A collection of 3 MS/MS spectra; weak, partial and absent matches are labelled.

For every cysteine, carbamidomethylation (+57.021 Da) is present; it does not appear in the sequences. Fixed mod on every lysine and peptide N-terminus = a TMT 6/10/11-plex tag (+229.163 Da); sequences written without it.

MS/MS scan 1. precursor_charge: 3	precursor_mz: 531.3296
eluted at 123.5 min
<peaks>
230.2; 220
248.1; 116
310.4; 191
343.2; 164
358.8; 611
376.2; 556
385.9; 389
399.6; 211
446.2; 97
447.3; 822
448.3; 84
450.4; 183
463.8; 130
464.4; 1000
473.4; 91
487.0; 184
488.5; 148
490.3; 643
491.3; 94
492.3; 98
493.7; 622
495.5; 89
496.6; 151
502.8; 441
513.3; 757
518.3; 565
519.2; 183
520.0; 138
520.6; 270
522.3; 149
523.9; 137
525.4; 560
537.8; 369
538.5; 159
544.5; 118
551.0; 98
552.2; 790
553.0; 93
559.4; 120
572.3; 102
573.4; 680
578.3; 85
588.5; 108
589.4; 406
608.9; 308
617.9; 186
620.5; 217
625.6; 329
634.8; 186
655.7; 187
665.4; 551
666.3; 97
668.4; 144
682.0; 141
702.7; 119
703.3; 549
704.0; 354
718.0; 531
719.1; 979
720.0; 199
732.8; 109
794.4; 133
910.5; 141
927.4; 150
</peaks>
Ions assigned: y1 +K (376.2), y2 +A (447.3), y3 +A (518.3), y4 +F (665.4), y5 +E (794.4), b2 +RW (572.3), b3 2+ +L (343.2), b5 +LE (927.4), b5 2+ (464.4), b6 2+ +F (537.8), b7 2+ +A (573.4), b8 2+ +A (608.9), b3-NH3 (668.4), prec-H2O 3+ (525.4), y2 M+1 (448.3), y3 M+1 (519.2), y4 M+1 (666.3)
Suggested sequence: RWLLEFAAK (99%)
Intensity explained: 34%
From protein: Long-chain-fatty-acid--CoA ligase 6 (ACSL6, Q9UKU0)
Location: 387-395

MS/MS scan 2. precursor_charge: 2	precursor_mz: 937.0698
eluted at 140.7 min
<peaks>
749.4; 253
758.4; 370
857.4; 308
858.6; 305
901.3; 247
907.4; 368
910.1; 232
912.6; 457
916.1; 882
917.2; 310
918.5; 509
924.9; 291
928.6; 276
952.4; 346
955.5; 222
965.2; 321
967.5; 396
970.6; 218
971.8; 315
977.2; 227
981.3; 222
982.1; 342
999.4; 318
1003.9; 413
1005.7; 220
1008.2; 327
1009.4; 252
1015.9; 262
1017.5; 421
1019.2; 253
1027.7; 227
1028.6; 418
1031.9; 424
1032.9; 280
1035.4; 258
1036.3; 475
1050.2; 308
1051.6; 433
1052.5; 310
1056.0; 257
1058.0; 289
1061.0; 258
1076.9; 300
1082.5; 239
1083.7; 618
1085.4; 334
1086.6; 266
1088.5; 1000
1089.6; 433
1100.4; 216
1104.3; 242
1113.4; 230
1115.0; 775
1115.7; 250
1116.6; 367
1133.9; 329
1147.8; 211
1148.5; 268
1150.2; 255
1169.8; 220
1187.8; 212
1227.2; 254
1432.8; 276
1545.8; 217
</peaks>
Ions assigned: y5 (758.4), y6 +V (857.4), y8 +AV (1027.7), b9-NH3 (1169.8)
Suggested sequence: VIQYLAVVASSHK (70%)

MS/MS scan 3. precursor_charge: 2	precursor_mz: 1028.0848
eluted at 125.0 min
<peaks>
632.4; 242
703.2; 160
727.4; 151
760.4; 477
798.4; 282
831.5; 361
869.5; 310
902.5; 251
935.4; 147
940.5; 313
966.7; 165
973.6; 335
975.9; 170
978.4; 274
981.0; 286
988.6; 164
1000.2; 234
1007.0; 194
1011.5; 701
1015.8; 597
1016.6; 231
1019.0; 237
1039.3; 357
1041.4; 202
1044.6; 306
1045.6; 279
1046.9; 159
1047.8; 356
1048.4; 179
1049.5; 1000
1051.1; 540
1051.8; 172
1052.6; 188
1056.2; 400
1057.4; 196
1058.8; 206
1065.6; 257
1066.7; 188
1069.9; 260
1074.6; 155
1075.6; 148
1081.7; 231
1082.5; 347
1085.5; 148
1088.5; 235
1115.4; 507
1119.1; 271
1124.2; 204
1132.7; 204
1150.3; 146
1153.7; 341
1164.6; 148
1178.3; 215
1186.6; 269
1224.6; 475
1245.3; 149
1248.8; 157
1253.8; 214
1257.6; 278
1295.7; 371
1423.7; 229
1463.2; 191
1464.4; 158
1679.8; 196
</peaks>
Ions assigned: y5 (632.4), y7 +GA (760.4), y8 +A (831.5), y9 +A (902.5), y10 +A (973.6), y11 +A (1044.6), y13 +AA (1186.6), y14 +A (1257.6), b7 (727.4), b8 +A (798.4), b9 +A (869.5), b10 +A (940.5), b11 +A (1011.5), b12 +A (1082.5), b13 +A (1153.7), b14 +A (1224.6), b15 +A (1295.7), b17 +GA (1423.7), b21 (1679.8), prec-H2O 2+ (1019.0)
Suggested sequence: AAAAAAAAAAAAAAAGAGAGAK (99%)
Intensity explained: 37%
From protein: Solute carrier family 12 member 2 (SLC12A2, P55011)
Location: 93-114

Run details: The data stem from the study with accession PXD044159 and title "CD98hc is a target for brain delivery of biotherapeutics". Origin (species): Homo sapiens. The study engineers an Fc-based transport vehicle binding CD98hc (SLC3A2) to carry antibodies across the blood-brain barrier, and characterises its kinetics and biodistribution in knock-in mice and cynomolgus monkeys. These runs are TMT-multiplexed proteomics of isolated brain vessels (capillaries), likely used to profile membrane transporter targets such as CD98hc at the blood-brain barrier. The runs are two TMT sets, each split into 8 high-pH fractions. Brain capillaries lysed in DDM buffer, sonicated, reduced/alkylated, TCA-precipitated, LysC/trypsin digested, TMT 10-plex labelled, pooled, high-pH reversed-phase fractionated into 8 fractions; LC-MS2/MS3 on Orbitrap Fusion. Proteolysis: trypsin. Instrument: Orbitrap Fusion (fragmentation by CID). Fragment tolerance: 0.5 m/z.